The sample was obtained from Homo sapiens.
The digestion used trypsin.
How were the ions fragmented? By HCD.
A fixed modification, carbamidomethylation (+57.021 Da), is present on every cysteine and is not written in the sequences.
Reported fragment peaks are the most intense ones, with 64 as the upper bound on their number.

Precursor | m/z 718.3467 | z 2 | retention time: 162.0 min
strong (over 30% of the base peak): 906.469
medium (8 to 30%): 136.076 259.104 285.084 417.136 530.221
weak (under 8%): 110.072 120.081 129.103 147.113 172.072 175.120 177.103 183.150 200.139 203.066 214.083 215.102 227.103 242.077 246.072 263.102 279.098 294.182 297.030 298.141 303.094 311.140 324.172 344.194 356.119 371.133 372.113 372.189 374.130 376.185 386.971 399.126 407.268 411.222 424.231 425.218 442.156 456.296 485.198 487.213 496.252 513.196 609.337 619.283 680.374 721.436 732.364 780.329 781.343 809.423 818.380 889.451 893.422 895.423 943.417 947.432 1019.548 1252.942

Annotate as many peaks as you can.
| m/z | ion |
|---|---|
| 136.08 | imm. Y |
| 172.07 | int GN |
| 175.12 | y1 |
| 227.10 | int PE |
| 246.07 | b2 |
| 259.10 | int SGN |
| 285.08 | b3-H2O |
| 298.14 | int PEA |
| 303.09 | b3 |
| 372.19 | int SGNI |
| 399.13 | b4-H2O |
| 411.22 | int IPEA |
| 417.14 | b4 |
| 425.22 | y3 |
| 496.25 | y4 |
| 513.20 | b5-NH3 |
| 530.22 | b5 |
| 609.34 | y5 |
| 680.37 | y6 |
| 809.42 | y7 |
| 889.45 | y8-NH3 |
| 906.47 | y8 |
| 1019.55 | y9 |

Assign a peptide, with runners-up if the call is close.
[Carbamyl]-DSGNIPEAIASYR
Assignment confidence: high, 99%